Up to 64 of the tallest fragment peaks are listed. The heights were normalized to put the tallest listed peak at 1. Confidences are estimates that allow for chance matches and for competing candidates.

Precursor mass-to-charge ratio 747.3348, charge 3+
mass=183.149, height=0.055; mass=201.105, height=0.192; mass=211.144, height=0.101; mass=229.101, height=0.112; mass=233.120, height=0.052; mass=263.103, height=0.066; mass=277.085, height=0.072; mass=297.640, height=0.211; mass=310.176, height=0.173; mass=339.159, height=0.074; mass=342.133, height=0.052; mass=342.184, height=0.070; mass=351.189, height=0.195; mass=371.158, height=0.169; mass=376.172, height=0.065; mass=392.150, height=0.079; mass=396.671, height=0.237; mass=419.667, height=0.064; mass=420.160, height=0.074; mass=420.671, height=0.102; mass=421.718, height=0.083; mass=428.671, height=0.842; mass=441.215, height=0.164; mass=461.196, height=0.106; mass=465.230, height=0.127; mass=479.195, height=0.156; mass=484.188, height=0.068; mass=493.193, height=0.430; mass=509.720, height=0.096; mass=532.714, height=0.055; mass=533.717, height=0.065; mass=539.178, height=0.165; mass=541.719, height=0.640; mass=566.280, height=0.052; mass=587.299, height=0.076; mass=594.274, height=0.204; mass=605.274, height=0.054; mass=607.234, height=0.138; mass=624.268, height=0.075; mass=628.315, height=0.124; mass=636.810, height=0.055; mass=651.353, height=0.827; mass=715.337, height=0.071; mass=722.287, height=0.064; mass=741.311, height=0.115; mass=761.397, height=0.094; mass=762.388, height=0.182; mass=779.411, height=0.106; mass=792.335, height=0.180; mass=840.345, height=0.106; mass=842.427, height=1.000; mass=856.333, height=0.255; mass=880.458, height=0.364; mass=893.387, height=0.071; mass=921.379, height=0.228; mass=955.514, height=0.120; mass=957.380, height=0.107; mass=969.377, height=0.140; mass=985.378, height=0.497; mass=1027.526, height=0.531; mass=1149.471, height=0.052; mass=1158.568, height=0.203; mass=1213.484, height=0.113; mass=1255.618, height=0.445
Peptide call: RGHNEM(ox)DEPMFTQPLMYK, probability 99%
Modified residues: oxidation on M6 | Chemical formula: C96H146N26O30S3 | Precursor mass error: -1.5 ppm | Explained intensity: 72% | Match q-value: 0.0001 | Protein: 2-oxoglutarate dehydrogenase-like, mitochondrial (Ogdhl, E9Q7L0) | Taxon: Mus musculus | Precursor neutral mass: 2238.983 Da
Ions assigned: 428.671 is b7^2; 651.353 is y5; 541.719 is b9^2; 1027.526 is y8; 985.378 is b8; 1255.618 is y10; 493.193 is b8^2; 880.458 is y7; 856.333 is b7; 921.379 is b8-CH4SO; 297.640 is b5^2; 594.274 is b5; 1158.568 is y9; 351.189 is b3; 201.105 is internal-PM-CO; 762.388 is y6-NH3; 792.335 is b7-CH4SO; 310.176 is y2; 371.158 is b6^2; 441.215 is y3; 607.234 is b10^2; 465.230 is b4; 628.315 is y10^2; 741.311 is b6; 229.101 is internal-PM; 957.380 is a8; 779.411 is y6; 211.144 is internal-PL; 420.160 is b7-NH3^2; 277.085 is internal-EM(ox); 342.184 is internal-PLM; 484.188 is b8-H2O^2; 419.667 is b7-H2O^2; 722.287 is b12-H2O^2; 183.149 is internal-PL-CO; 532.714 is b9-H2O^2; 605.274 is internal-PMFTQ; 1149.471 is b10-CH4SO; 233.120 is b4^2; 566.280 is a5

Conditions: The specimen is from Mus musculus. Experimental condition: strain: NRAS-mutated mouse melanoma cells; material: cultured melanoma cells; medium: HAM F-12 with 10% fetal bovine serum; extract: anti-ARAF immunoprecipitation, on-bead tryptic digest. Enzyme used for proteolysis: trypsin. The measurements used Q Exactive HF-X as the mass spectrometer and HCD for fragmentation.